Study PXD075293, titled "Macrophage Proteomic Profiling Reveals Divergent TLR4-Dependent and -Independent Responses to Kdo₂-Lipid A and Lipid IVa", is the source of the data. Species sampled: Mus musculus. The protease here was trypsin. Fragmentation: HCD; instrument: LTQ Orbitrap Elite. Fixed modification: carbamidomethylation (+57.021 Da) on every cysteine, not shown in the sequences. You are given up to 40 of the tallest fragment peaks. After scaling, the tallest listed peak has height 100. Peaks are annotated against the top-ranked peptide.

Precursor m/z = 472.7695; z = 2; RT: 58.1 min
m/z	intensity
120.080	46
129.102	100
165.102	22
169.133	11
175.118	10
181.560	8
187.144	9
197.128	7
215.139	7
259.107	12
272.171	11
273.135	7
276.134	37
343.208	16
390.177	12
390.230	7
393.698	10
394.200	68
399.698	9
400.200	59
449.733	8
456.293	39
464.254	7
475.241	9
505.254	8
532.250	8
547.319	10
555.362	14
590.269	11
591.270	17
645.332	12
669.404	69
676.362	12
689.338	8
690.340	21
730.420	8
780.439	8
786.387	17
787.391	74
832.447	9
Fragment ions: [(175.118, "y1 +R"), (272.171, "y2 +P"), (343.208, "y3 +A"), (456.293, "y4 +I"), (555.362, "y5 +V"), (669.404, "y6 +N"), (276.134, "b2 +FQ"), (390.177, "b3 +N"), (780.439, "y7-NH3"), (259.107, "b2-NH3"), (464.254, "prec-NH3++"), (120.080, "imm. F")]
Top hit: FQNVIAPR (99%)
PTMs: none
Chemical formula: C43H69N13O11
Theoretical neutral mass: 943.5240 Da
Share of listed intensity explained: 34%
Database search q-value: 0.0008
Source protein: N-acetylglucosamine-6-sulfatase (Gns, Q8BFR4)
Organism: Mus musculus